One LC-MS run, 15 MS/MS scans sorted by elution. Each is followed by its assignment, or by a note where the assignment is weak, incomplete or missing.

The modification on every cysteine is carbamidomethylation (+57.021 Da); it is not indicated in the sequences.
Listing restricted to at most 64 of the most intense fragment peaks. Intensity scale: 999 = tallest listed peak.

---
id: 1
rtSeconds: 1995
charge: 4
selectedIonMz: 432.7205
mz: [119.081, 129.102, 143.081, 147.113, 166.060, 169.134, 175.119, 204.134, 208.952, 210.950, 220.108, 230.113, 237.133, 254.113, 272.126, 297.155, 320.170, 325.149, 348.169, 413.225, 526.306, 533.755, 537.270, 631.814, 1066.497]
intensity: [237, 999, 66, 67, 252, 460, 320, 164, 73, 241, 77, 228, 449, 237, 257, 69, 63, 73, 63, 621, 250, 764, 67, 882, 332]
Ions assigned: y1 +R (175.119); y3 +HT (413.225); y4 +I (526.306); y9 (1066.497); y9²⁺ (533.755); y11²⁺ +PV (631.814); b2 +TQ (230.113); internal VH (237.133)
Suggested sequence: TQVHPVSSNDHIHTR - 90%
Mods: none; Mass error: +1.7 ppm; Intensity explained: 53%; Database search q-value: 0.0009; Residues the ladder does not order: T1-Q2, V3-H4, P5-V6, S7-H11, H13-T14

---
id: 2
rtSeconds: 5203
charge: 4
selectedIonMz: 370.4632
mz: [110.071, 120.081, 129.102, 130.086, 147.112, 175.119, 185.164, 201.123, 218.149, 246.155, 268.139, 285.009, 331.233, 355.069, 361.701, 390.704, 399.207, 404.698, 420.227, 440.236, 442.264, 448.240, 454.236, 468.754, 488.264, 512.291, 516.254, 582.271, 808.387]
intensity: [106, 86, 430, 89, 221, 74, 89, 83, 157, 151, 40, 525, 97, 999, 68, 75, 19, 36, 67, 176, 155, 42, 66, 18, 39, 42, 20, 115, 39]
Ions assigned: y1 +K (147.112); y2 +A (218.149); y3 +I (331.233); b7 (808.387); b7²⁺ (404.698); b8²⁺ +V (454.236); y1-H2O (129.102); y1-NH3 (130.086); y2-NH3 (201.123); y4-NH3 (442.264); imm. H (110.071)
Suggested sequence: GQHEKDIVLQIAK - 90%
Mods: none; Mass error: -1.1 ppm; Intensity explained: 36%; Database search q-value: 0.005; Residues the ladder does not order: G1-I7, L9-Q10

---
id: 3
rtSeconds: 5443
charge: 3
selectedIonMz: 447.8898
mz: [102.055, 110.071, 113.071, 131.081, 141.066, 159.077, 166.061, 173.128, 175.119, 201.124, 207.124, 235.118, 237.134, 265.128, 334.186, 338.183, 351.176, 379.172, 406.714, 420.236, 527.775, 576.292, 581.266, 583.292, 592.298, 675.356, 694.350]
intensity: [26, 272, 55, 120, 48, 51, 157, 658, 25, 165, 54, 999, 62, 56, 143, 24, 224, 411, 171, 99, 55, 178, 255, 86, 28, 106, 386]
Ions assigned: y1 +R (175.119); y5 (576.292); y6 +V (675.356); y6²⁺ (338.183); y7²⁺ +H (406.714); y9²⁺ +LE (527.775); y10²⁺ +E (592.298); b2 +GT (159.077); y10-H2O²⁺ (583.292); b2-H2O (141.066); a2 (131.081); imm. E (102.055); imm. H (110.071)
Suggested sequence: GTELEHVCAGLR - 99%
Mods: only the fixed ones; Mass error: -2.3 ppm; Intensity explained: 24%; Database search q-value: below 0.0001; Residues the ladder does not order: G1-T2, L4-E5, C8-L11

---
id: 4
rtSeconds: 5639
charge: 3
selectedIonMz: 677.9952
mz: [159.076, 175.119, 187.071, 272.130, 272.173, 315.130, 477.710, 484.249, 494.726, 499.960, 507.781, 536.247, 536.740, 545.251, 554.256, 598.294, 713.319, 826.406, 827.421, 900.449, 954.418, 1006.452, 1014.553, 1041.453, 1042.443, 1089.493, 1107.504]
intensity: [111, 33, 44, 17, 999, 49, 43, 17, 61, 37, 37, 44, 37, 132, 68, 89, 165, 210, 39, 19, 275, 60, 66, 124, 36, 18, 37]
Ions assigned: y1 +R (175.119); y2 +P (272.173); y4 +PD (484.249); y5 +N (598.294); y6 +D (713.319); y7 +L (826.406); b8 (1006.452); b9 +T (1107.504); b9²⁺ (554.256); b8-H2O²⁺ (494.726); b9-H2O (1089.493); b9-H2O²⁺ (545.251)
Suggested sequence: QFRTEQTDTVLDNPDPR - 99%
Mods: none; Mass error: -1.0 ppm; Intensity explained: 66%; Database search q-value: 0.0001; Residues the ladder does not order: Q1-D8, P14-D15

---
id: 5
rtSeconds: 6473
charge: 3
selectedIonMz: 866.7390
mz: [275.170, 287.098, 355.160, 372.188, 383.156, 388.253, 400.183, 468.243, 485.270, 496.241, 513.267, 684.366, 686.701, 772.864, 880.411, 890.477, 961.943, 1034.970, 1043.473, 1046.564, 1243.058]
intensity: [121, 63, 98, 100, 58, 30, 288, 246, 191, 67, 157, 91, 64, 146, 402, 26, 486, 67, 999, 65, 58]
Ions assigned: y3 +AGK (275.170); y4 +L (388.253); y8 (890.477); y10 +GV (1046.564); y15²⁺ (772.864); y17²⁺ +SQ (880.411); y18²⁺ +Y (961.943); y19²⁺ +Y (1043.473); y23²⁺ (1243.058); b4 (400.183); b5 +I (513.267); y19-NH3²⁺ (1034.970); b4-NH3 (383.156); b5-NH3 (496.241); a4 (372.188); a5 (485.270); internal GDN (287.098)
Suggested sequence: IGDNIYYSQGCSGHGVTYTHLAGK - 45% / LGDNIYYSQGCSGHGVTYTHLAGK - 45%
The sequence fits with Ile and with Leu.

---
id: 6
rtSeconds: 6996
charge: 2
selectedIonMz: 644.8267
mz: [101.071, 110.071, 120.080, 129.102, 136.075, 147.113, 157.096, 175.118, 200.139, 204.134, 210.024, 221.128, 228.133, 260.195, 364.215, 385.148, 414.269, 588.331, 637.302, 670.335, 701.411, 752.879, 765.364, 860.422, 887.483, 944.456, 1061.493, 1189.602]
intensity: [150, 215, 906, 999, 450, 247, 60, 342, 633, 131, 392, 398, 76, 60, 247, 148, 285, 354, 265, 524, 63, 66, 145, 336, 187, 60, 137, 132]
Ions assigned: y1 +K (147.113); y2 +G (204.134); y4 +PI (414.269); y6 +SS (588.331); y7 +L (701.411); y9 +DA (887.483); y13 (1189.602); b2 +VG (157.096); a2 (129.102)
Suggested sequence: VGGGMDALSSPIGK - 90%
Mods: none; Mass error: -8.1 ppm; Intensity explained: 31%; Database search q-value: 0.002; Residues the ladder does not order: G3-M5, D6-A7, P11-I12

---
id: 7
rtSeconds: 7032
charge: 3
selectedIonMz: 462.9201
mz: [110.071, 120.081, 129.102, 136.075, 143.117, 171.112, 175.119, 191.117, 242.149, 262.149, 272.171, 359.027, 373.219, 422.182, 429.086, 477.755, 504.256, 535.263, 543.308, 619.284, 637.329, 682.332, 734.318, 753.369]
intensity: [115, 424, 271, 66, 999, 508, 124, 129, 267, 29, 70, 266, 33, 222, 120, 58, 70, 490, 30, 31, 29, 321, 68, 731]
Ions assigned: y1 +R (175.119); y2 +P (272.171); y3 +T (373.219); y4 +M (504.256); y5 +D (619.284); y6 +D (734.318); y11²⁺ (637.329); b2 +LG (171.112); a2 (143.117)
Suggested sequence: LGKLQLDDMTPR - 99%
Mods: none; Mass error: +3.4 ppm; Intensity explained: 35%; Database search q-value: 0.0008; Residues the ladder does not order: K3-L6

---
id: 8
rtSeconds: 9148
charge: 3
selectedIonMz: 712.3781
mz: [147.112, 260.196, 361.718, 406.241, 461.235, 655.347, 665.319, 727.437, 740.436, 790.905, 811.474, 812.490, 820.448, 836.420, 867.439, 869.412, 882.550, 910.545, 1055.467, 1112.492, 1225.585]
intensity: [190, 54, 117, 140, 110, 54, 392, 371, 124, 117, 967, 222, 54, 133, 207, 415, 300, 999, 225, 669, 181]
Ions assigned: y1 +K (147.112); y4 +ANE (461.235); y6 +GF (665.319); y8 +GF (869.412); y10 +GE (1055.467); y11 +G (1112.492); y12 +I (1225.585); b7 (740.436); b8 +A (811.474); b8²⁺ (406.241); b9 +V (910.545); b7-H2O²⁺ (361.718); a9 (882.550)
Suggested sequence: RVVIQSGAVIGGEGFGFANEK - 80% / RVVIQSGAVLGGEGFGFANEK - 10%
The sequence fits with Ile and with Leu.

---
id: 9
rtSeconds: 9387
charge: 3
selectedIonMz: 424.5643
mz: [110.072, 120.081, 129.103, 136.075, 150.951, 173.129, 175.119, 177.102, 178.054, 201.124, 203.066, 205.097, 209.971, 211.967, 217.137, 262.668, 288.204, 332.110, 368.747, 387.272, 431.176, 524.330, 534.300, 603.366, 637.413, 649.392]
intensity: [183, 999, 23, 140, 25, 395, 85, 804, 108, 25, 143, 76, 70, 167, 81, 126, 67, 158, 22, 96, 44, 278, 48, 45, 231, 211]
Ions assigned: y1 +R (175.119); y2 +L (288.204); y3 +V (387.272); y4 +H (524.330); y4²⁺ (262.668); y5 +I (637.413); y6²⁺ +V (368.747); y9²⁺ +SDE (534.300); b2 +GF (205.097); a2 (177.102); internal SD (203.066); internal SDE (332.110); internal SDEV (431.176); imm. H (110.072); imm. F (120.081)
Suggested sequence: GFSDEVIHVLR - 99%
Mods: none; Mass error: +3.2 ppm; Intensity explained: 72%; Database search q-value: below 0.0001; Residues the ladder does not order: G1-F2, S3-E5

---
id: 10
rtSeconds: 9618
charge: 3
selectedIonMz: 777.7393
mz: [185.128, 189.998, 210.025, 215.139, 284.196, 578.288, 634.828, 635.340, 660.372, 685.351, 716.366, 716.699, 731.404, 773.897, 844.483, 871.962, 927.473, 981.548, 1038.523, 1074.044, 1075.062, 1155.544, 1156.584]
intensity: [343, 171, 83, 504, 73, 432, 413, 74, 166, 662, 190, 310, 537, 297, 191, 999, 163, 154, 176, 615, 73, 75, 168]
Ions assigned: y6 (660.372); y7 +A (731.404); y8 +L (844.483); y9 +H (981.548); y14²⁺ (773.897); y16²⁺ +PV (871.962); y19²⁺ +GFE (1038.523); y20²⁺ +A (1074.044); y20³⁺ (716.366); b2 +AI (185.128); y17-H2O²⁺ (927.473); y20³⁺ iso1 (716.699)
Suggested sequence: AIAGFEPVHEGEIHLAGEVISR - 90%
Mods: none; Mass error: -2.5 ppm; Intensity explained: 60%; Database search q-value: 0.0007; Residues the ladder does not order: A1-I2, G4-E6, P7-V8, H9-I13, G17-R22

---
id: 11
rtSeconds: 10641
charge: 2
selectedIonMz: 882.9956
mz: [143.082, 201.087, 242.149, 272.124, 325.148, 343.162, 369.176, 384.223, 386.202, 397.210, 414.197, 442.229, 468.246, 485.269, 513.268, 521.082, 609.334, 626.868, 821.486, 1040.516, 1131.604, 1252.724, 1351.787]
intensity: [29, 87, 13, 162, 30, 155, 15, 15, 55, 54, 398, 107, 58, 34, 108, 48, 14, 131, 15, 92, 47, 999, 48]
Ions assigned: y12 (1252.724); y12²⁺ (626.868); y13 +V (1351.787); b2 +AA (143.082); b3 +E (272.124); b4 +A (343.162); b5 +A (414.197); b6 +V (513.268); b4-H2O (325.148); a5 (386.202); a6 (485.269); internal AE (201.087); internal AAV (242.149); internal AQAI (384.223); internal PQAQAI (609.334)
Suggested sequence: AAEAAVPQAQAILVDAVK - 65% / AAEAAVPQAQALLVDAVK - 25%
The sequence fits with Ile and with Leu.

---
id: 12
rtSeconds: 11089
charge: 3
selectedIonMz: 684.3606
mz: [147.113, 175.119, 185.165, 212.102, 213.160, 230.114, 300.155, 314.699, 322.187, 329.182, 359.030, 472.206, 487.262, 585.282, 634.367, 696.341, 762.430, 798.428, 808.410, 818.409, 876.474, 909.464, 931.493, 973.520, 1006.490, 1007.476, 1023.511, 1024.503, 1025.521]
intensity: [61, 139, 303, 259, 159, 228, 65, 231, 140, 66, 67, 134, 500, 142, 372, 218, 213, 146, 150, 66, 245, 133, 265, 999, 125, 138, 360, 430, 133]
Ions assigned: y1 +R (175.119); y5 (634.367); y6 +Q (762.430); y7 +N (876.474); y8 +P (973.520); y8²⁺ (487.262); b7 (818.409); b8 +L (931.493); internal PN (212.102); internal DLA (300.155)
Suggested sequence: FENKDLALFPNQFVNVR - 90%
Mods: none; Mass error: -1.8 ppm; Intensity explained: 48%; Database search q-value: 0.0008; Residues the ladder does not order: F1-A7, F13-V16

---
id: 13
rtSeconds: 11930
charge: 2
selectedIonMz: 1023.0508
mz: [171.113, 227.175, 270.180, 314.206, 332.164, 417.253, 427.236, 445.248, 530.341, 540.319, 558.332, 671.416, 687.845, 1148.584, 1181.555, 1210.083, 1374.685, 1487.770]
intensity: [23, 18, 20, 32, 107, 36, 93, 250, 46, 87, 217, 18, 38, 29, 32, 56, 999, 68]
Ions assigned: y11 (1148.584); y13 +PE (1374.685); y13²⁺ (687.845); y14 +I (1487.770); b2 +II (227.175); b3 +S (314.206); b4 +M (445.248); b5 +L (558.332); b6 +I (671.416); b4-H2O (427.236); b5-H2O (540.319); a4 (417.253); internal ISM (332.164)
Suggested sequence: IISMLIPESGSQILTASER - 90%
Mods: none; Mass error: -0.2 ppm; Intensity explained: 92%; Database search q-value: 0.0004; Residues the ladder does not order: P7-E8, S9-R19

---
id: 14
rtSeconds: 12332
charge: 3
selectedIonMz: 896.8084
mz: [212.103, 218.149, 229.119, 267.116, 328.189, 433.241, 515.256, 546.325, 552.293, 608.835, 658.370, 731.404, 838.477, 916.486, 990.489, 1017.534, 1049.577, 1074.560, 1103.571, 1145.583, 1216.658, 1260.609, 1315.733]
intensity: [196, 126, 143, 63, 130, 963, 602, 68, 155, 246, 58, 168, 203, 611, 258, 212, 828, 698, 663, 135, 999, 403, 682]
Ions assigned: y2 +AK (218.149); y4 +SQ (433.241); y5 +I (546.325); y7 +NA (731.404); y9 +GQ (916.486); y10 +T (1017.534); y11 +G (1074.560); y12 +A (1145.583); y13 +D (1260.609); b2 +LD (229.119); b3 +V (328.189); b9 (990.489); b10 +L (1103.571); b10²⁺ (552.293); b11 +L (1216.658); b11²⁺ (608.835); b12 +V (1315.733); b12²⁺ (658.370)
Suggested sequence: LDVEAPHEVLLVLDAGTGQNAISQAK - 99%
Mods: none; Mass error: -3.6 ppm; Intensity explained: 78%; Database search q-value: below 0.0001; Residues the ladder does not order: L1-D2, E4-V9, G18-Q19, N20-A21, S23-Q24, A25-K26

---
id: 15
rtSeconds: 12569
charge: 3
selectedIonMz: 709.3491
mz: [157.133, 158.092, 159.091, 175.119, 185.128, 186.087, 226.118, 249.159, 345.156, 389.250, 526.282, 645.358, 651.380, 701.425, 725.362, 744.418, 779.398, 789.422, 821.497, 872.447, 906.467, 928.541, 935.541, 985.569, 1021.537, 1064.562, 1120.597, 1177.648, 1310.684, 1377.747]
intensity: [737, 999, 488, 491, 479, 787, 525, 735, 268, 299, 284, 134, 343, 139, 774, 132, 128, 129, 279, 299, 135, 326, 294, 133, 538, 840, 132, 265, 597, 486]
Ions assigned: y6 (651.380); y8 +GI (821.497); y9 +N (935.541); y10 +E (1064.562); y11 +I (1177.648); y13 +AE (1377.747); y15²⁺ +SL (789.422); y17²⁺ +SM[Oxidation] (906.467); b2 +NA (186.087); a2 (158.092)
Suggested sequence: NAESM[Oxidation]SLAEIENGIATFGKK - 90%
Mods: oxidation on M5; Mass error: -5.0 ppm; Intensity explained: 37%; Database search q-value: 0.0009; Residues the ladder does not order: N1-A2, S4-M5, S6-L7, A8-E9, G13-I14, A15-K20

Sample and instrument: Sampled organism(s): Pseudomonas putida KT2440. The study asks how loss of the tRNA pseudouridine synthases TruA or RluA changes the proteome of Pseudomonas putida, in relation to an elevated mutation frequency. Wild-type, truA deletion and rluA deletion strains were grown in three independent cultures each to mid-log phase and compared by label-free whole-cell proteomics. Conditions of this sample: strain: PaW85 (KT2440 isogenic); material: whole cells; genotype: truA deletion; medium: M9 glucose + casamino acids; time: mid-log phase. Proteolysis was carried out with trypsin. The instrument in this experiment was LTQ Orbitrap XL.